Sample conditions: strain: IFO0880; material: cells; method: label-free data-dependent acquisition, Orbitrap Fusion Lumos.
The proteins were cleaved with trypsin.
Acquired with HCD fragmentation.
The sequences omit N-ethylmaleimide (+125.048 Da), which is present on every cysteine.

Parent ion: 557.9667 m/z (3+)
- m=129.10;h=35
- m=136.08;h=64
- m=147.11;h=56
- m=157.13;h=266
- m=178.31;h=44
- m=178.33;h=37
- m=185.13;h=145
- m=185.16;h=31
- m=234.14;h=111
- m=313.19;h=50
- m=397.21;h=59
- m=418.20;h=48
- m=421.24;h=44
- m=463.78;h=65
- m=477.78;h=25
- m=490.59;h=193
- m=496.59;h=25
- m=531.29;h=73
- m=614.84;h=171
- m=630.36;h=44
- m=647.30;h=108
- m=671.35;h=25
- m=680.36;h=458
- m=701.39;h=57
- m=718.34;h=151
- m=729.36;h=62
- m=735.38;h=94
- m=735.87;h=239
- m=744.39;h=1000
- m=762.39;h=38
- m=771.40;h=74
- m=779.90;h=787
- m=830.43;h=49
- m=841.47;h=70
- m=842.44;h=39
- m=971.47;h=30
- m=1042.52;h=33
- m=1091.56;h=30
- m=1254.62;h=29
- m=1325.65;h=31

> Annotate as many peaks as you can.
147.11 (y1), 234.14 (y2), 397.21 (y3), 647.30 (y5), 718.34 (y6), 614.84 (y10++), 680.36 (y11++), 744.39 (y12++), 496.59 (y12+++), 779.90 (y13++), 185.13 (b2), 313.19 (b3), 841.47 (b7), 421.24 (b7++), 477.78 (b8++), 129.10 (y1-H2O), 671.35 (y11-H2O++), 735.38 (y12-H2O++), 735.87 (y12-NH3++), 771.40 (y13-NH3++), 157.13 (a2), 136.08 (Y immonium)

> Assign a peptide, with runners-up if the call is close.
LAQMLRQLASYYSK (very strong)